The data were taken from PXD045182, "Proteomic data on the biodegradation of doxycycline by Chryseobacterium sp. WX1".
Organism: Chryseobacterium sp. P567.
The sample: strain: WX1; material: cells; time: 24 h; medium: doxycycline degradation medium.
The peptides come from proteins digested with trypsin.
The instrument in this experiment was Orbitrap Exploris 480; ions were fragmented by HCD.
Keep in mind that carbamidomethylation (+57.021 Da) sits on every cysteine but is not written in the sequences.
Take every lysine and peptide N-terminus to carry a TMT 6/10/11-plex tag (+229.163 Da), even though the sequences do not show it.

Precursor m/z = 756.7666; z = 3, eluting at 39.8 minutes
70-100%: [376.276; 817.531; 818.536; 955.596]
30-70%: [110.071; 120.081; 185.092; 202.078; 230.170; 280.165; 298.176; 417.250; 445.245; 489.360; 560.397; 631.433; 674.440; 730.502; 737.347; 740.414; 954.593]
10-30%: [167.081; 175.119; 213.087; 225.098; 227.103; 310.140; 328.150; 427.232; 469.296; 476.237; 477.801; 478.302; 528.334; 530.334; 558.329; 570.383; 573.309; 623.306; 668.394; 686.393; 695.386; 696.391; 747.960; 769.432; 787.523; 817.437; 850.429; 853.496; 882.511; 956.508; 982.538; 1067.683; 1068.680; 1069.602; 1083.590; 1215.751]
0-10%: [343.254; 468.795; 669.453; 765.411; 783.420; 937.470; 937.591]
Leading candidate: IGQPDIETPETALNALK
Confidence in the match: 99%
Close rivals: -
PTMs: only the fixed ones; Molecular formula: C95[13C]8H172N22[15N]2O32; Matched intensity: 27%; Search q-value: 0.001; Precursor neutral mass: 2267.278 Da; Order not fixed by the main ion series: G2-Q3, P4-D5, P9-A12
Annotation: 230.170 -> tag ion, 310.140 -> internal ETP-H2O, 328.150 -> internal ETP, 343.254 -> b1, 376.276 -> y1, 489.360 -> y2, 528.334 -> b3, 560.397 -> y3, 674.440 -> y4, 740.414 -> b5, 787.523 -> y5, 853.496 -> b6, 982.538 -> b7, 1083.590 -> b8